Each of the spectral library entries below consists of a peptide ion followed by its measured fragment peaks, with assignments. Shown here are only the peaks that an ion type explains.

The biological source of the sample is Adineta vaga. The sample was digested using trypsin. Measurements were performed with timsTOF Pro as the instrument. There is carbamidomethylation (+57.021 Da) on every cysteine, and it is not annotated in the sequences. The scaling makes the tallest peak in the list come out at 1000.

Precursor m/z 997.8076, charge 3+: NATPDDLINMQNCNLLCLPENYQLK
[388.254]=66 = y3
[551.321]=40 = y4
[614.247]=52 = b6
[639.333]=98 = y10²⁺
[699.334]=40 = a7
[727.329]=61 = b7
[794.401]=43 = y6
[840.409]=290 = b8
[891.457]=1000 = y7
[954.454]=190 = b9
[1004.542]=209 = y8
[1085.490]=105 = b10
[1133.047]=49 = y18²⁺
[1164.570]=504 = y9
[1195.532]=37 = b11-H2O
[1277.648]=36 = y10
[1664.823]=68 = y13
[1696.738]=131 = b15-H2O
[1714.754]=494 = b15
[1810.816]=72 = b16-NH3
[1827.839]=177 = b16
[1906.911]=173 = y15
[2037.952]=98 = y16
[2152.000]=212 = y17
[2705.276]=273 = y22
Match probability: 99%